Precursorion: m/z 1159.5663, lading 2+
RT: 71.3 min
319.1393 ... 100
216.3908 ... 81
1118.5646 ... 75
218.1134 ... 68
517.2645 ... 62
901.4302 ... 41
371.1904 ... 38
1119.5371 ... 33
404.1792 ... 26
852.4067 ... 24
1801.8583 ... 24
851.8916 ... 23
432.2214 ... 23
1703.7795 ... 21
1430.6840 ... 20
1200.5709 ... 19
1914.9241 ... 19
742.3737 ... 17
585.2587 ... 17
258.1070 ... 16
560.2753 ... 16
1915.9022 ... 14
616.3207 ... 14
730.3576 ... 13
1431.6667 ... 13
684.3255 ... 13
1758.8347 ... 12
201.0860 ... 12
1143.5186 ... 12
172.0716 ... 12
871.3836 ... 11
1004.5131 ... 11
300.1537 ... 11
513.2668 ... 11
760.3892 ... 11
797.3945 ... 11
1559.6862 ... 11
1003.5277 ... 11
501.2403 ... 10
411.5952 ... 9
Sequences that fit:
- NGFIQSLKDDPSQSANVLGEAQ [very high]
Mods: none
Error: -0.2 ppm
Matched intensity: 71%
Taxon: Staphylococcus aureus
Neutral mass: 2317.118 Da
Cleavage: one end was not made by the enzyme
What each peak is:
- 319.1393: b3
- 1118.5646: b10
- 218.1134: y2
- 517.2645: y5
- 901.4302: b17 2+
- 371.1904: int LGEA
- 404.1792: y4
- 1801.8583: b17
- 851.8916: b16 2+
- 432.2214: b4
- 1430.6840: b13
- 1200.5709: y12
- 1914.9241: b18
- 742.3737: b7-H2O
- 585.2587: int PSQSAN
- 258.1070: int GEA
- 560.2753: b5
- 616.3207: y6
- 730.3576: y7
- 1758.8347: y17
- 201.0860: y2-NH3
- 172.0716: b2
- 300.1537: int LGE
- 760.3892: b7
- 1003.5277: b9

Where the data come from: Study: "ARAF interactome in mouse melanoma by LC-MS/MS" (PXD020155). Species: Mus musculus. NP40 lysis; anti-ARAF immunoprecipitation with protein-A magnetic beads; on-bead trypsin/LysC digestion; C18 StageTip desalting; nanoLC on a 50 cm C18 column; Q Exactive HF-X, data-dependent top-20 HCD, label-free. Experimental condition: strain: NRAS-mutated mouse melanoma cells; material: cultured melanoma cells; medium: HAM F-12 with 10% fetal bovine serum; extract: anti-ARAF immunoprecipitation, on-bead tryptic digest. Proteins were digested with trypsin. Tandem mass spectra were obtained on Q Exactive HF-X by means of HCD fragmentation.